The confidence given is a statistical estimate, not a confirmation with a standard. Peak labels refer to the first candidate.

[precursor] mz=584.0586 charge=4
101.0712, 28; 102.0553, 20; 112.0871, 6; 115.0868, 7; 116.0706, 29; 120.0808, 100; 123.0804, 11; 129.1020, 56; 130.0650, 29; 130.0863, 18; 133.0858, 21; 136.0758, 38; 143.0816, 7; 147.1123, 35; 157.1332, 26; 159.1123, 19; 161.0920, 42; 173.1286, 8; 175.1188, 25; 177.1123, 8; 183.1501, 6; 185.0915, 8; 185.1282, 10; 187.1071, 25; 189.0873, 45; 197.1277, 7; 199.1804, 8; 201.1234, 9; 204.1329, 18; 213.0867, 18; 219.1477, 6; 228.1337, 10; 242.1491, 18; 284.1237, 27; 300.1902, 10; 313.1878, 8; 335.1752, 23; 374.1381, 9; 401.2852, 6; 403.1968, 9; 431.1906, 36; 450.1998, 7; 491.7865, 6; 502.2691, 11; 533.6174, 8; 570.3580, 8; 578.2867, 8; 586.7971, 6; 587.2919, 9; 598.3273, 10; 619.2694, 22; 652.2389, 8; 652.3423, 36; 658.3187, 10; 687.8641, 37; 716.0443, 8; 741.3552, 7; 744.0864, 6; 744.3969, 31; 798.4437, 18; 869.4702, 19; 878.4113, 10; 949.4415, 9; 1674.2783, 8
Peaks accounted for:
101.07 → immonium Q
120.08 → immonium F
129.10 → y1-H2O
130.09 → y1-NH3
136.08 → immonium Y
147.11 → y1
157.13 → int LA-CO
161.09 → a2
185.09 → int SP
185.13 → int LA
187.11 → y2-NH3
189.09 → b2
204.13 → y2
213.09 → int PD
228.13 → int VQ
242.15 → int QL
284.12 → int PDA
313.19 → int QLA
335.18 → y3
431.19 → int PDAF
450.20 → y4
578.29 → y5
586.80 → y10-H2O²⁺
587.29 → y10-NH3²⁺
619.27 → b6
652.34 → y11²⁺
658.32 → int PDAFVQ
687.86 → y12²⁺
741.36 → y6
744.40 → y13²⁺
878.41 → y7
949.44 → y8
ID: TSPDAFVQLALQLAHYKDMGK
Match probability: 0.90
PTMs: none; Formula: C105H165N27O31S; Theoretical neutral mass: 2332.1886 Da; Precursor mass error: +7.2 ppm; Intensity explained: 68%; Protein match: Carnitine O-palmitoyltransferase 1, liver isoform (CPT1A, P50416); Location: 564-584; Observed mass: 2332.205 Da; Residues whose order the peaks leave open: T1-S2, P3-F6, V7-Q8, L11-L13

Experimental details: The sample was prepared from Homo sapiens. Sample conditions: strain: primary erythroid progenitor (CFU-E) cells; material: whole cell lysate; clinical group: healthy donor; treatment: unstimulated, growth factor deprived; method: label-free LC-MS/MS, Q Exactive. Protein digestion was performed with trypsin. Fragmented using HCD.